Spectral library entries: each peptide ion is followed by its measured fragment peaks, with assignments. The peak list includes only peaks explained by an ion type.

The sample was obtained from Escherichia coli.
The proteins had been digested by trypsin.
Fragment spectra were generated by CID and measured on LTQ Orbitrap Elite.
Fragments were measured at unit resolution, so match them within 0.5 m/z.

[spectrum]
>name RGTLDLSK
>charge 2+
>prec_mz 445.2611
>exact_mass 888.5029
m/e	abundance	Ion
146.90	17	y1+
215.95	8	y2-H2O+
233.97	18	y2+
297.03	3	b3-H2O+
347.11	65	y3+
436.14	76	p-H2O++
526.09	6	b5-NH3+
543.16	100	b5+
544.13	24	b5+ isotope
656.22	25	b6+
657.20	8	b6+ isotope
725.26	6	b7-H2O+
743.25	25	b7+
744.24	7	b7+ isotope
Est. probability: 90%